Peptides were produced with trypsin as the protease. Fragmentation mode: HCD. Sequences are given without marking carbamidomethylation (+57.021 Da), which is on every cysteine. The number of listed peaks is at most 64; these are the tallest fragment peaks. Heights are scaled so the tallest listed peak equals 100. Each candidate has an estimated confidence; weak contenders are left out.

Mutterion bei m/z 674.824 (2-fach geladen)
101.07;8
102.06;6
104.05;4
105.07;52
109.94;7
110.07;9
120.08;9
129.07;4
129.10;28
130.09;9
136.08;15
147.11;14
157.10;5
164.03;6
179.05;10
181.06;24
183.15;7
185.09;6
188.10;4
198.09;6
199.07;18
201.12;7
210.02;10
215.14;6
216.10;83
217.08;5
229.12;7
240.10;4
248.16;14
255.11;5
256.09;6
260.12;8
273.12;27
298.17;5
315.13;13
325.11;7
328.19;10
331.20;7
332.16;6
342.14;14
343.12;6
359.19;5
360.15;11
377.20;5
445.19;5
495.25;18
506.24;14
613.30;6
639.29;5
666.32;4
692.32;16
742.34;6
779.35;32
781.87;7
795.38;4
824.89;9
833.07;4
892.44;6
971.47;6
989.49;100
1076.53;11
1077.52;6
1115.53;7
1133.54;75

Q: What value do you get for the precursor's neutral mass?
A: It is 1347.633 Da, since (m/z − 1.00728) × 2 gives that value.

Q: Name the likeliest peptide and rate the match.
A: SQGSPLSWEETK (confidence 99%)

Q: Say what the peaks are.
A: y8 (989.49), b2 (216.10), y10 (1133.54), y6 (779.35), y1-H2O (129.10), b3 (273.12), y8^2 (495.25), b2-NH3 (199.07), y5 (692.32), y4 (506.24), y1 (147.11), b4-H2O (342.14), y2 (248.16), y9 (1076.53), b4 (360.15), y1-NH3 (130.09), imm. Q (101.07), internal LS (201.12), y10-H2O (1115.53), y7 (892.44), internal SP (185.09), imm. E (102.06), internal PLSWEE (742.34), b3-NH3 (256.09), internal PLSWE (613.30), b4-NH3 (343.12), a4 (332.16), b2-H2O (198.09), y3-H2O (359.19), y3 (377.20), b3-H2O (255.11), internal SPL (298.17), internal SP-CO (157.10), a2 (188.10)